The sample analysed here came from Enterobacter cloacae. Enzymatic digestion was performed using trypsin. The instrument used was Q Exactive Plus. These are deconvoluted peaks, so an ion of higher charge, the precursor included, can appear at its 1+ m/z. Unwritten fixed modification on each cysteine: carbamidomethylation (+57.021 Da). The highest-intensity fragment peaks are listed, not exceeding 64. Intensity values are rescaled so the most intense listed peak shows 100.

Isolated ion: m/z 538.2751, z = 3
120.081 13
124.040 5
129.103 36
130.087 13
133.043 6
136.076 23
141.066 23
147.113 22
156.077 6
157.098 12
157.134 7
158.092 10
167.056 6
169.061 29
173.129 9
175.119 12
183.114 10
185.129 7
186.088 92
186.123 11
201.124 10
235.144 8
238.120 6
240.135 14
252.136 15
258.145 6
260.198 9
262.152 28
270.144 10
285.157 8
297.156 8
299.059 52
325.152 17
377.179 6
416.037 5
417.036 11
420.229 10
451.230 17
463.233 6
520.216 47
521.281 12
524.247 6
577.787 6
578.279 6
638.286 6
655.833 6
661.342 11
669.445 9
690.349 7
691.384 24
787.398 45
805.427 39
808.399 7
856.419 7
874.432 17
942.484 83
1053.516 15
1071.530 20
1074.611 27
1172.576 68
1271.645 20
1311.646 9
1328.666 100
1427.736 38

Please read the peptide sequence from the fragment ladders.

Given a precursor m/z of 538.2751 and a charge of 3+, the neutral mass equals 1611.803 Da.

y-ion series, C-terminus onward, starting at 19.018 (water plus a proton):
y1 147.113: +128.095 = K
y2 260.198: +113.085 = L/I
y3 420.229: +160.031 = C(+57.02)
y4 521.281: +101.052 = T
y6 691.384: +170.103 = possibly A + V, or G + L/I
y7 805.427: +114.043 = N
y8 942.484: +137.057 = H
y9 1071.530: +129.046 = E
y10 1172.576: +101.046 = T
y11 1271.645: +99.069 = V
y12 1328.666: +57.021 = G
y13 1427.736: +99.070 = V
Last y ion to whole peptide (MH+): 185.07 = possibly A + N, or G + Q

Start at 1.007 (a proton) and follow the b series from the N-terminus:
b2 186.088: +185.081 = possibly A + N, or G + Q
b3 285.157: +99.069 = V
b? 808.399: +523.242 = an unread stretch

Together the steps give <gap 185.081>VGVTEHN<gap 170.103>TCLK, with each open stretch written as its mass. I and L are not distinguished.

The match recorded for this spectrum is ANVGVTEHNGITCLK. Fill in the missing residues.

AN accounts for the 185.081 gap (calc. 185.080).
GI accounts for the 170.103 gap (calc. 170.106).
Whole peptide: calculated 1611.804 Da, measured 1611.803.

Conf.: 0.99
Peak labels:
y(1)-H2O+: 129.10
y(1)-NH3+: 130.09
imm. C(cam): 133.04
y(1)+: 147.11
VG internal: 157.10
a(2)+: 158.09
b(2)-NH3+: 169.06
VT-CO internal: 173.13
VT-H2O internal: 183.11
b(2)+: 186.09
VT internal: 201.12
GVT-H2O internal: 240.14
y(4)-H2O++: 252.14
GVT internal: 258.15
y(2)+: 260.20
b(3)+: 285.16
b(4)-NH3+: 325.15
y(3)+: 420.23
y(8)-NH3++: 463.23
y(4)+: 521.28
y(10)-H2O++: 577.79
y(10)-NH3++: 578.28
y(12)-H2O++: 655.83
y(6)+: 691.38
y(7)+: 805.43
b(8)+: 808.40
y(8)+: 942.48
y(9)-H2O+: 1053.52
y(9)+: 1071.53
y(10)+: 1172.58
y(11)+: 1271.65
y(12)-NH3+: 1311.65
y(12)+: 1328.67
y(13)+: 1427.74